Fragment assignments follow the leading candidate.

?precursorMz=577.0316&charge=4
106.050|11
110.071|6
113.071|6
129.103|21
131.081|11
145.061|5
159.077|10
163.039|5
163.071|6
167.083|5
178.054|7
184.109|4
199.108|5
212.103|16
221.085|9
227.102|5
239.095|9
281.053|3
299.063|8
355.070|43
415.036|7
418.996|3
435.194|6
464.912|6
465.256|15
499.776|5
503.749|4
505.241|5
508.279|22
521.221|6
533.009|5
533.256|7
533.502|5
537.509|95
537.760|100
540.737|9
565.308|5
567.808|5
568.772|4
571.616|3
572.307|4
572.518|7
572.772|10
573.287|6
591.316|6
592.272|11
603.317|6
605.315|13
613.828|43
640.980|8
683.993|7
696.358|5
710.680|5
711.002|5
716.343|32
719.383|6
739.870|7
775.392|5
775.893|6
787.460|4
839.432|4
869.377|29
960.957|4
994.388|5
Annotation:
| m/z | ion |
|---|---|
| 505.241 | y5 |
| 592.272 | y6 |
| 503.749 | y11++ |
| 603.317 | y13++ |
| 696.358 | y14++ |
| 739.870 | y15++ |
| 775.392 | y16++ |
| 839.432 | y17++ |
| 960.957 | y19++ |
| 640.980 | y19+++ |
| 683.993 | y20+++ |
| 716.343 | y21+++ |
| 537.509 | y21++++ |
| 159.077 | b2 |
| 131.081 | a2 |
| 572.518 | precursor-H2O++++ |
| 572.772 | precursor-NH3++++ |
| 537.760 | y21++++ M+1 |
| 775.893 | y16++ M+1 |
Possible peptides:
- GTPEENQASWAKSAGAKSSGGRE (prob. 90%)
Modifications: none; Chemical formula: C94H149N31O37; Monoisotopic mass: 2304.0731 Da; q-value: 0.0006; Precursor neutral mass: 2304.097 Da; Order not shown by the fragments: G1-T2, E5-N6, A11-K12, S13-K17, S19-E23

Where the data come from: organism=Homo sapiens. Sample details: genotype: CPE knockout. Enzyme field: none; sample not digested. Instrument used: Orbitrap Exploris 480.